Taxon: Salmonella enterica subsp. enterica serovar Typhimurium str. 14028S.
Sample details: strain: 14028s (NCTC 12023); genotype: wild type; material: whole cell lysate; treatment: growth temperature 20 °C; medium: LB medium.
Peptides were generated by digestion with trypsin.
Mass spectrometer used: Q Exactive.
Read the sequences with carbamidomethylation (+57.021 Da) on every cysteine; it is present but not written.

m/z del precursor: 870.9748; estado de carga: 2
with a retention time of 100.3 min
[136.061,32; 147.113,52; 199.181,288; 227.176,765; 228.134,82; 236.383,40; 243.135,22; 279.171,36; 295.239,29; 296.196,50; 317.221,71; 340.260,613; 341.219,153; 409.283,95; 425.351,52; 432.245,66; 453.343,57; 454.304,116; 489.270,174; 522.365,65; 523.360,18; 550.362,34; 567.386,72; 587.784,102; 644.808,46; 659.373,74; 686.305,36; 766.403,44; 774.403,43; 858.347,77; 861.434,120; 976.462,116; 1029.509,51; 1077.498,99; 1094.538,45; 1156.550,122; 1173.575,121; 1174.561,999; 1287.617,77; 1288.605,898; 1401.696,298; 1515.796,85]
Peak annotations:
| m/z | ion |
|---|---|
| 147.113 | y1 +K |
| 317.221 | y3 +AV |
| 432.245 | y4 +N(deam) |
| 489.270 | y5 +G |
| 659.373 | y7 +AV |
| 774.403 | y8 +D |
| 861.434 | y9 +S |
| 976.462 | y10 +D |
| 1077.498 | y11 +T |
| 1174.561 | y12 +P |
| 587.784 | y12(2+) |
| 1288.605 | y13 +N |
| 644.808 | y13(2+) |
| 1401.696 | y14 +I |
| 227.176 | b2 +IL |
| 340.260 | b3 +L |
| 453.343 | b4 +I |
| 567.386 | b5 +N |
| 1156.550 | y12-18 |
| 550.362 | b5-17 |
| 199.181 | a2 |
| 425.351 | a4 |
| 228.134 | internal IN |
| 341.219 | internal LIN |
| 454.304 | internal LLIN |
Best match: ILLINPTDSDAVGN(deam)AVK (prob. 0.99)
PTMs: deamidation on N14 | Elemental formula: C76H129N19O27 | Share of listed intensity explained: 86% | Backbone bonds with an ion: 13 of 16 | Order not fixed by the main ion series: A11-V12, A15-V16